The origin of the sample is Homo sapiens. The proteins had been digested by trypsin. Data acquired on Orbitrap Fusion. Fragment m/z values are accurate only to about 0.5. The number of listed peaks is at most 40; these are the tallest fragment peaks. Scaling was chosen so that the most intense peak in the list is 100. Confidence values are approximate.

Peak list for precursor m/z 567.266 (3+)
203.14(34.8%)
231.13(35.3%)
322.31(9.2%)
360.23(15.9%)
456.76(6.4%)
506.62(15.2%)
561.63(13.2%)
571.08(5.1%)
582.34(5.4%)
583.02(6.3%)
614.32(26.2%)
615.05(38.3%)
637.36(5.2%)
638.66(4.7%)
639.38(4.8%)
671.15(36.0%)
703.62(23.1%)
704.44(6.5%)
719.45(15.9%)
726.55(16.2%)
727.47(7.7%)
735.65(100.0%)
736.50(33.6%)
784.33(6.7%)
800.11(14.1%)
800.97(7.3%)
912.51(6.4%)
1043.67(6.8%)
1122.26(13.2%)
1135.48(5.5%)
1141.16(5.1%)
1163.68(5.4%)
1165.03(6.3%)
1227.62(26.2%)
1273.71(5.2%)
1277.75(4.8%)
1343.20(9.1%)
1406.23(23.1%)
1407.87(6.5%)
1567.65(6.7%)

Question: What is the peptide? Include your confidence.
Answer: TEEISEVKM(+15.99)DAEFR, 0.99

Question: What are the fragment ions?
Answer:
735.65  y12²⁺
671.15  y11²⁺
231.13  b2
203.14  a2
614.32  y10²⁺
1227.62  y10
726.55  y12-H2O²⁺
360.23  b3
506.62  y8²⁺
800.11  y13²⁺
561.63  precursor-H2O³⁺
322.31  y2
784.33  y6
456.76  y7²⁺
912.51  y7
637.36  y5
571.08  y9²⁺